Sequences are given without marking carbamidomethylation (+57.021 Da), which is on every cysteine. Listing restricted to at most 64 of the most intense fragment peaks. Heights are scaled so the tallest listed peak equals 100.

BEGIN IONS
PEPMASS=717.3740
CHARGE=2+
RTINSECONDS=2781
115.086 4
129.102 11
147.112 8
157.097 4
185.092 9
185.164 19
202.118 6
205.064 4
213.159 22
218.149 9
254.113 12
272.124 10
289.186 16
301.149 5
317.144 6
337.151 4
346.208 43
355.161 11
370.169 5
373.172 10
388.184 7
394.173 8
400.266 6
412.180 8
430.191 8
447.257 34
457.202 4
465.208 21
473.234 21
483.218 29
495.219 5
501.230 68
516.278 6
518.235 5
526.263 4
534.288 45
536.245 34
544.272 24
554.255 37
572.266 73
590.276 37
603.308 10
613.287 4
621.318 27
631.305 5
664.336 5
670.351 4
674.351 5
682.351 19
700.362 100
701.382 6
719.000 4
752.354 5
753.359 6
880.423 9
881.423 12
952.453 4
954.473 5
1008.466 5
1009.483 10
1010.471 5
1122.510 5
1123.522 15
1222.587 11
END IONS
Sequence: IVVNGAGASAVSCTK [very likely]
PTMs: only the fixed ones; Formula: C59H104N18O21S; Calculated mass: 1432.7344 Da; Mass error: -0.7 ppm; Share of listed intensity explained: 9%; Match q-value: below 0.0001
Marked peaks:
129.102: y1-H2O
147.112: y1
185.164: a2
213.159: b2
495.219: y4
752.354: y7
880.423: y9
1008.466: y11
1122.510: y12

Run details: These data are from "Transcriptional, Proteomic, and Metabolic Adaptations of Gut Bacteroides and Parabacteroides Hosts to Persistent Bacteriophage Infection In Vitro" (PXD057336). Enzyme used for proteolysis: trypsin. Data were collected with HCD fragmentation on Orbitrap Exploris 480.